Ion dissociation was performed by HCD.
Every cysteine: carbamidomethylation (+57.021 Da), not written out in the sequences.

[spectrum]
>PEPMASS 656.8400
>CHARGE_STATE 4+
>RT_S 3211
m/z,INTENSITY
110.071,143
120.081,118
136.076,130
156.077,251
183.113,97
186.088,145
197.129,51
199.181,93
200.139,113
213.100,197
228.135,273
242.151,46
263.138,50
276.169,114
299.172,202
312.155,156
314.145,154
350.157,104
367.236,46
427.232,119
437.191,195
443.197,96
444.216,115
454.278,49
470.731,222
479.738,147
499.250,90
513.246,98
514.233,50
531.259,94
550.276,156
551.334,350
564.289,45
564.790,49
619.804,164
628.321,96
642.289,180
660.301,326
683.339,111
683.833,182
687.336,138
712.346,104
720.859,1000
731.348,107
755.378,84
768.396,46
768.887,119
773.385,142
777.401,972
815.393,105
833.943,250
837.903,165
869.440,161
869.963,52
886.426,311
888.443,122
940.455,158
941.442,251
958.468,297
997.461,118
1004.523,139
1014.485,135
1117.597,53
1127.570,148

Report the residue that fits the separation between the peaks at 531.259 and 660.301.
Difference 129.042, in line with glutamate (E) (residue mass 129.043).

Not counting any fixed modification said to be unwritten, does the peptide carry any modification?
No reportable modification.

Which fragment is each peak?
110.071 imm H
156.077 y1
186.088 int NA
200.139 a2
213.100 y2
228.135 b2
242.151 int QL
299.172 int LNA
312.155 b3-NH3
314.145 int GQQ
350.157 y3
427.232 int IGQQ
437.191 y4
443.197 b4-NH3
513.246 b5-H2O
514.233 b5-NH3
531.259 b5
550.276 y5
564.289 y10^2+
564.790 y10^2+ isotope
619.804 y11-NH3^2+
628.321 y11^2+
642.289 b6-H2O
660.301 b6
683.339 y12-H2O^2+
683.833 y12-NH3^2+
687.336 y6
712.346 y13-NH3^2+
720.859 y13^2+
755.378 b7-H2O
768.396 y14-H2O^2+
768.887 y14-NH3^2+
773.385 b7
777.401 y14^2+
815.393 y7
833.943 y15^2+
886.426 y8
940.455 b9-H2O
941.442 b9-NH3
958.468 b9
997.461 y9-NH3
1014.485 y9
1127.570 y10

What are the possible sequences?
QVTMAELNAIIGQQLQAQHLSHGH
Conf.: confident, 99%
Alternative assignments: none